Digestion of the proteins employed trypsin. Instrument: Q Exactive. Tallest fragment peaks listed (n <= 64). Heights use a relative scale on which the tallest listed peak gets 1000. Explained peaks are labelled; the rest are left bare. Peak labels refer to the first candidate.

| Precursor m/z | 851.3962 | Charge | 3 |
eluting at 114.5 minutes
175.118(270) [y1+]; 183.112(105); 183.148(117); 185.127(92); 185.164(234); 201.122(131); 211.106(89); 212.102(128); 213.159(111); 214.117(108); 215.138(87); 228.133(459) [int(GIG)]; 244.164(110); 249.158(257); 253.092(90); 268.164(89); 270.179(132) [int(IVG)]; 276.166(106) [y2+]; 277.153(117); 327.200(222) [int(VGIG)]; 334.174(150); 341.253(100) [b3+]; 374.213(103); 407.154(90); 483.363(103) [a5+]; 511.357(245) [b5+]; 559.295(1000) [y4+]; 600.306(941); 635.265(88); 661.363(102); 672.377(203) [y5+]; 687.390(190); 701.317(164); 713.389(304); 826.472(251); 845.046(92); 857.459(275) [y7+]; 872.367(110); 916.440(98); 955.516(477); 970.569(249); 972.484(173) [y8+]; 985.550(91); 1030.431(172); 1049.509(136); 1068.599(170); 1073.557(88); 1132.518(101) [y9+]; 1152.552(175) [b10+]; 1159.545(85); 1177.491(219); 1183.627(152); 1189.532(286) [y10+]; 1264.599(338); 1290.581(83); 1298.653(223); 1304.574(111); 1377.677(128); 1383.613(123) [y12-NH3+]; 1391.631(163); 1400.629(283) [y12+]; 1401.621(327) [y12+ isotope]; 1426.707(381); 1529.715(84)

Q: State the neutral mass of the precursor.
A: Subtract 1.00728 from the m/z and multiply the result by 3: 2551.167 Da.

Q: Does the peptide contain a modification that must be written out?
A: Yes. What should be reported: carbamidomethylation on C9, oxidation on M10 and carbamidomethylation on C14.

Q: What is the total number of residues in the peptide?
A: 22 residues long.

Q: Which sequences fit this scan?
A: KIVGIGYNC[Carbamidomethyl]M[Oxidation]PNGC[Carbamidomethyl]DGQLPWTR (99%)
Another precursor seems to contribute: IYGADDIELLPEAQR, charge 2, m/z 851.93; its peaks: 277.153 b2+, 334.174 b3+, 374.213 y3+, 600.306 y5+, 635.265 b6+, 713.389 y6+, 826.472 y7+, 955.516 y8+, 1068.599 y9+, 1183.627 y10+, 1298.653 y11+, 1426.707 y13+